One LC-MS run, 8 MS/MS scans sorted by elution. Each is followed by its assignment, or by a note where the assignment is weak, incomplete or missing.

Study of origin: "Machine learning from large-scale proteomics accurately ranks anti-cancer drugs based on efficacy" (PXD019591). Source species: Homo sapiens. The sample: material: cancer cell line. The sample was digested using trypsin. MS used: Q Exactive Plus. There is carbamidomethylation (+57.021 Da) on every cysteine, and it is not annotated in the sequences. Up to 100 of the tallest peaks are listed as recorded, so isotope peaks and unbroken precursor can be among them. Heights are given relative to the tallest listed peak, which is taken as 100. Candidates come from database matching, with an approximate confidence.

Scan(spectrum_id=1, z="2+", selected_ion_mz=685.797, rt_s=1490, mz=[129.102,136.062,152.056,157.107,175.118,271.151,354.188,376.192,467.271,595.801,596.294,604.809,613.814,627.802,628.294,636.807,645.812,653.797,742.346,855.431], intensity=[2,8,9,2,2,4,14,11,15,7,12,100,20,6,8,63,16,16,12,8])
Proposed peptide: RNT(+79.97)LPAM(+15.99)DNSR
P(correct): 0.99
Ion assignments:
157.107  y1-H2O
175.118  y1
271.151  b2
354.188  b3-H3PO4
376.192  y3
467.271  b4-H3PO4
636.807  prec-H3PO4²⁺
653.797  prec-CH4SO²⁺
742.346  y7-CH4SO
855.431  y8-CH4SO

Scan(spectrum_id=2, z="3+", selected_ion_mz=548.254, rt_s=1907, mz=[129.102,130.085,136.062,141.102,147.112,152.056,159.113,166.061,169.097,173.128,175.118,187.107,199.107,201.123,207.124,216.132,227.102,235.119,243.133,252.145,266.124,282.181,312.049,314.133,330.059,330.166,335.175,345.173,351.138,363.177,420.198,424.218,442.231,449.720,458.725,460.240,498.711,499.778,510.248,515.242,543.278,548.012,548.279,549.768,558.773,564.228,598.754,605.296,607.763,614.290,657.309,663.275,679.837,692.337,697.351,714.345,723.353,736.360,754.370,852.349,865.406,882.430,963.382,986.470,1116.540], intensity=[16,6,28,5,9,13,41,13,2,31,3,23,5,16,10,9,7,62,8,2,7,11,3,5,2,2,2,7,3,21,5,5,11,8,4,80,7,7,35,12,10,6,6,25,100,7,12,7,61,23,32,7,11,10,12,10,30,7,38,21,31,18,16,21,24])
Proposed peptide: VSLEPHQGPGT(+79.97)PESK
P(correct): 0.90
Ion assignments:
129.102  y1-H2O
130.085  y1-NH3
147.112  y1
159.113  a2
169.097  b2-H2O
173.128  internal SL-CO
187.107  b2
199.107  internal EP-CO
201.123  internal SL
207.124  internal PH-CO
216.132  y2-H2O
227.102  internal EP
235.119  internal PH
243.133  internal LE
266.124  internal HQ
282.181  b3-H2O
314.133  internal PES
330.166  internal SLE
345.173  y3-H2O
363.177  internal PHQ
420.198  internal PHQG
442.231  y4-H2O
460.240  y4
510.248  y10-H3PO4²⁺
543.278  y5-H3PO4
558.773  y11-H3PO4²⁺
598.754  y11-H2O²⁺
607.763  y11²⁺
663.275  y12-H2O²⁺
679.837  y13-H3PO4²⁺
697.351  y7-H3PO4
723.353  y14-H3PO4²⁺
754.370  y8-H3PO4
852.349  y8
882.430  y9-H3PO4
963.382  y9-NH3
1116.540  y11-H3PO4

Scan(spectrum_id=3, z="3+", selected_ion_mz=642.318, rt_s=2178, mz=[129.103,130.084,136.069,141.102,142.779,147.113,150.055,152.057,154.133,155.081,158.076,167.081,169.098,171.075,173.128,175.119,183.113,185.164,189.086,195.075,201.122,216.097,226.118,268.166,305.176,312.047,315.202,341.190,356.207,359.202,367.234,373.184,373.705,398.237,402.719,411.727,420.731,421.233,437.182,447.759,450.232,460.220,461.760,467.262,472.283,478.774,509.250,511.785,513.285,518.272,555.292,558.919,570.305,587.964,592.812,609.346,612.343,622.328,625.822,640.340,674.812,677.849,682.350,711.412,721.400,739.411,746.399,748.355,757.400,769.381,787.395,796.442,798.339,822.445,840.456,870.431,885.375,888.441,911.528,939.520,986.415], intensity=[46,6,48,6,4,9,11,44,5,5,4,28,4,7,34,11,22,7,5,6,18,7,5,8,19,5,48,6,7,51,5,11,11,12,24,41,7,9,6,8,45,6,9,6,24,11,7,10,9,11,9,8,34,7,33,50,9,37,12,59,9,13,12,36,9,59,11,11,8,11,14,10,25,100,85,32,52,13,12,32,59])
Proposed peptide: ESRPGLVTVTSSQST(+79.97)PAK
P(correct): 0.70
Lower-ranked matches: ESRPGLVTVTSSQS(+79.97)TPAK, 0.25
The fragments leave the site open.
Ion assignments (best match):
129.103  y1-H2O
130.084  y1-NH3
141.102  internal PA-CO
147.113  y1
155.081  internal PG
169.098  internal PA
189.086  a2
201.122  y2-NH3
216.097  internal SQ
268.166  internal PGL
315.202  y3
341.190  internal SRP
367.234  internal PGLV
373.184  b3
398.237  y4-H3PO4
411.727  b8-H2O²⁺
420.731  b8²⁺
509.250  b5-H2O
511.785  b10-H2O²⁺
612.343  a6
622.328  b6-H2O
640.340  b6
711.412  a7
721.400  b7-H2O
739.411  b7
787.395  y8-H3PO4
798.339  y7
822.445  b8-H2O
840.456  b8
885.375  y8
888.441  y9-H3PO4
911.528  a9
939.520  b9
986.415  y9

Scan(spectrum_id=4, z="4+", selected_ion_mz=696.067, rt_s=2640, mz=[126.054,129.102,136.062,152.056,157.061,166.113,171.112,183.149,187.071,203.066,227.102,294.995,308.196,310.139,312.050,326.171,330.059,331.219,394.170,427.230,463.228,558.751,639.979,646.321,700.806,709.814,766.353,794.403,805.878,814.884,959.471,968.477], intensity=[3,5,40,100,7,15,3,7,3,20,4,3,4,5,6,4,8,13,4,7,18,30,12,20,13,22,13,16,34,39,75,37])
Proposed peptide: SDT(+79.97)PEVHPPLPISQSPENESNDRR
P(correct): 0.85
Ion assignments:
166.113  y2²⁺
203.066  b2
227.102  internal PE
308.196  internal PPL
326.171  internal PEV
331.219  y2
463.228  internal PEVH
558.751  y9²⁺
700.806  y12-H2O²⁺
709.814  y12²⁺
766.353  y13²⁺
805.878  y14-H2O²⁺
814.884  y14²⁺
959.471  y17-H2O²⁺
968.477  y17²⁺

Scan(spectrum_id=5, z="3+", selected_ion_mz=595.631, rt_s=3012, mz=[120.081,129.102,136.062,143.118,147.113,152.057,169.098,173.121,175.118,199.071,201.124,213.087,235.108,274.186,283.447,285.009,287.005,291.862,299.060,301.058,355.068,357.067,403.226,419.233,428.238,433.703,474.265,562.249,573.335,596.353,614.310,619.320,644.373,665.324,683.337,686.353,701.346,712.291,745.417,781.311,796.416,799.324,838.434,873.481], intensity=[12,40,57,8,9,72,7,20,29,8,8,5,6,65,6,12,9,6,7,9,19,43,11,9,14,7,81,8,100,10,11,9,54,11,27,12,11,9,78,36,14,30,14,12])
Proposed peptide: KSSS(+79.97)LESLQTAVAEVR
P(correct): 0.40
Lower-ranked matches: KSS(+79.97)SLESLQTAVAEVR, 0.30; KS(+79.97)SSLESLQTAVAEVR, 0.25
The fragments leave the site open.
Ion assignments (best match):
175.118  y1
201.124  internal SL
274.186  y2
403.226  y3
428.238  y8-H2O²⁺
474.265  y4
562.249  b10-H2O²⁺
573.335  y5
614.310  b6-H3PO4
644.373  y6
701.346  b7-H3PO4
712.291  b6
745.417  y7
781.311  b7-H2O
799.324  b7
873.481  y8

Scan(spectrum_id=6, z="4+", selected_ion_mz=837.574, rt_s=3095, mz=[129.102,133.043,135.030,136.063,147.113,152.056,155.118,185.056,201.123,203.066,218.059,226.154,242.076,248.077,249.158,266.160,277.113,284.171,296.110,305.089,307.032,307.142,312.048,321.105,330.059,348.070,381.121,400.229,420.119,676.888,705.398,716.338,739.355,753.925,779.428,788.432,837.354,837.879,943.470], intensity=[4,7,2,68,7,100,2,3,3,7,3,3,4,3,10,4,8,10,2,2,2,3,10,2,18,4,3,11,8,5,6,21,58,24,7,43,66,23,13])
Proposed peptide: DSGCYIS(+79.97)SGNS(+79.97)DNGKEDLESENLSDMVHK
P(correct): 0.10
Lower-ranked matches: DSGCYIS(+79.97)SGNSDNGKEDLES(+79.97)ENLSDMVHK, 0.10; DSGCYIS(+79.97)S(+79.97)GNSDNGKEDLESENLSDMVHK, 0.10; DSGCYISS(+79.97)GNS(+79.97)DNGKEDLESENLSDMVHK, 0.05
The fragments leave the site open.
Ion assignments (best match):
129.102  y1-H2O
133.043  imm C(cam)
147.113  y1
185.056  b2-H2O
203.066  b2
242.076  b3-H2O
266.160  y2-H2O
284.171  y2
420.119  b4
716.338  y6
943.470  y8

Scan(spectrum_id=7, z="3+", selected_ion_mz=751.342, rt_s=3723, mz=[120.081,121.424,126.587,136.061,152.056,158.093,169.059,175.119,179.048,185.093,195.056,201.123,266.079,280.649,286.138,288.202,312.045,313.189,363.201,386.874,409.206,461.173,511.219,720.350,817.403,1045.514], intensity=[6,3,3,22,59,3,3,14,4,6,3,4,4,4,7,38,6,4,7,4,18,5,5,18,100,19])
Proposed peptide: LSPT(+79.97)PSMQDGLDLPSETDLR
P(correct): 0.60
Lower-ranked matches: LSPTPS(+79.97)MQDGLDLPSETDLR, 0.15; LS(+79.97)PTPSMQDGLDLPSETDLR, 0.10
The fragments leave the site open.
Ion assignments (best match):
158.093  y1-NH3
175.119  y1
185.093  internal SP
201.123  b2
286.138  internal DGL
288.202  y2
409.206  y7²⁺
720.350  y6
817.403  y7
1045.514  y9

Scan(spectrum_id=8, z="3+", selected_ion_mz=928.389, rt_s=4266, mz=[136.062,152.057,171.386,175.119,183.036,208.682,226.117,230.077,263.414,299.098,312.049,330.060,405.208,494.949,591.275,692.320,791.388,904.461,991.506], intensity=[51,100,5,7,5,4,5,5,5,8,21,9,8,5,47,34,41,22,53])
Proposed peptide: DNS(+79.97)IS(+79.97)PESDVDTASTISLVTGETER
P(correct): 0.45
Lower-ranked matches: DNSIS(+79.97)PESDVDTAS(+79.97)TISLVTGETER, 0.10; DNSISPES(+79.97)DVDTAS(+79.97)TISLVTGETER, 0.05
The fragments leave the site open.
Ion assignments (best match):
175.119  y1
230.077  b2
299.098  b3-H3PO4
405.208  y3
591.275  y5
692.320  y6
791.388  y7
904.461  y8
991.506  y9